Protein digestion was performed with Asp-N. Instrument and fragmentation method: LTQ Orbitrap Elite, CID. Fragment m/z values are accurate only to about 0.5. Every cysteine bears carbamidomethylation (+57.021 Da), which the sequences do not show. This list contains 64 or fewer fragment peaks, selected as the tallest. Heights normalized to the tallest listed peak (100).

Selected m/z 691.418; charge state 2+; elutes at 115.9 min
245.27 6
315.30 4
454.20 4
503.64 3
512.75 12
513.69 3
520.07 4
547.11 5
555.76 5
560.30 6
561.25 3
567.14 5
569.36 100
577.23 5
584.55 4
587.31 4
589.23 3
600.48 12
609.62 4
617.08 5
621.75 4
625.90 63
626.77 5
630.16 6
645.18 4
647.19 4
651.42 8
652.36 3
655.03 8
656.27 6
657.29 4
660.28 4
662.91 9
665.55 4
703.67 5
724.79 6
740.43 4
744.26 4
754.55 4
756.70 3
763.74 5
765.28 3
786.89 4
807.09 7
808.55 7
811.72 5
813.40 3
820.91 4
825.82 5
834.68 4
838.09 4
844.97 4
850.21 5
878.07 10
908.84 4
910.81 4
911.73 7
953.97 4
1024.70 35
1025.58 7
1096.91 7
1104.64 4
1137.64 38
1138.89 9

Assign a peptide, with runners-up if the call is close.
1) DAVSVKPDVILLL, very high

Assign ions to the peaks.
m/z 245.27: y2
m/z 512.75: b10²⁺
m/z 569.36: b11²⁺
m/z 600.48: b6
m/z 625.90: b12²⁺
m/z 910.81: y8
m/z 911.73: b9
m/z 1024.70: b10
m/z 1025.58: b10+i
m/z 1096.91: y10
m/z 1137.64: b11

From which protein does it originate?
Protein transport protein sec23-1 (sec231, O74873), residues 633 to 645.

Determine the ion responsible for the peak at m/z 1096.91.
m/z 1096.91 is identified as y10, representing the last 10 residues (SVKPDVILLL), charge 1+.

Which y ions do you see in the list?
y2, y8 and y10.

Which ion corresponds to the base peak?
m/z 569.36 = b11²⁺; the first 11 residues (DAVSVKPDVIL), charge 2+.